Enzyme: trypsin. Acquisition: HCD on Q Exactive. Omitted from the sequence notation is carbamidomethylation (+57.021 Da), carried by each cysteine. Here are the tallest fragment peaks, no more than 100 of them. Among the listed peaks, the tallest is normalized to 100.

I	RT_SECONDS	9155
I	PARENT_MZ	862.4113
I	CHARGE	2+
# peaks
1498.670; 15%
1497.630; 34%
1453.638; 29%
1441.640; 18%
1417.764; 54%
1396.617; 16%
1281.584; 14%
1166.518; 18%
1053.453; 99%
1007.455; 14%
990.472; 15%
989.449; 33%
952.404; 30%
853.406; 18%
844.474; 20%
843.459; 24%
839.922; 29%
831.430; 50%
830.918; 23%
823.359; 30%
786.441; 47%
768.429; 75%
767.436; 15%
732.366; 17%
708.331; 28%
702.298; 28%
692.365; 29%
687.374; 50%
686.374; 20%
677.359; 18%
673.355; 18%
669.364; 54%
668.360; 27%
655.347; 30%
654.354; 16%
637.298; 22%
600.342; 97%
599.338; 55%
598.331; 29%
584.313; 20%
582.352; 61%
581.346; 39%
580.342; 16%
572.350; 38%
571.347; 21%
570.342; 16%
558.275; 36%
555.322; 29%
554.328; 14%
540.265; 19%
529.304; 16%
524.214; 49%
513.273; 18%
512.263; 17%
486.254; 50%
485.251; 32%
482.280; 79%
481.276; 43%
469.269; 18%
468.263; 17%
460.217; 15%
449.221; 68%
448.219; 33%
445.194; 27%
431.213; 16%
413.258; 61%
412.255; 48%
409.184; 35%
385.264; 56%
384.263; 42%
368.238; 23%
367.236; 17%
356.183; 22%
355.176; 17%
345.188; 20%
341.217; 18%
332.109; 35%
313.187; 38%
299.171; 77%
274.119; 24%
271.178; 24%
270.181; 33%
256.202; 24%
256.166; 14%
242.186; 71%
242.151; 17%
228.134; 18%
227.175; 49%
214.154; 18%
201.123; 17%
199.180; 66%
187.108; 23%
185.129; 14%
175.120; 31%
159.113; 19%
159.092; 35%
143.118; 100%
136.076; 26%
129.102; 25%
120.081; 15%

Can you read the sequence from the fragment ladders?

Neutral mass 1722.808 Da (precursor m/z 862.4113, 2+).

Reading from the C-terminal end, the y series starts at water plus a proton (19.018):
y1 175.120: +156.102 = R
y3 409.184: +234.064 = perhaps M(+15.99) + S (order unknown)
y4 524.214: +115.030 = a gap consistent with D
y5 637.298: +113.084 = L/I
y6 708.331: +71.033 = A
y7 823.359: +115.028 = D
y8 952.404: +129.045 = E
y9 1053.453: +101.049 = T
y10 1166.518: +113.065 = L/I
y? 1497.630: +331.112 = a gap that this step does not resolve
Gap between the last y ion and the whole peptide (MH+): 226.19 = a gap consistent with L/I + L/I

Reading from the N-terminal end, the b series starts at a proton (1.007):
b2 227.175: +226.168 = a gap consistent with L/I + L/I
b? 558.275: +331.100 = a gap that this step does not resolve

Combined: {226.168}{331.100}LTEDAL{115.030}{234.064}R. These steps give only the mass of each gap. Read L as L or I.

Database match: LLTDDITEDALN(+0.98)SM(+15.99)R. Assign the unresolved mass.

226.168 Da is LL, whose residues add up to 226.168.
331.100 Da is TDD, whose residues add up to 331.102.
115.030 Da is N(+0.98), whose residues add up to 115.027.
234.064 Da is SM(+15.99), whose residues add up to 234.067.
The whole peptide comes to 1722.798 Da, against 1722.808 measured.

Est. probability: 99%
Fragment matches:
  175.120 y1
  409.184 y3
  524.214 y4
  637.298 y5
  708.331 y6
  823.359 y7
  952.404 y8
  1053.453 y9
  1166.518 y10
  1281.584 y11
  1396.617 y12
  1497.630 y13
  227.175 b2
  558.275 b5
  345.188 y3-CH4SO
  460.217 y4-CH4SO
  989.449 y9-CH4SO
  540.265 b5-H2O
  199.180 a2
  853.406 p-H2O++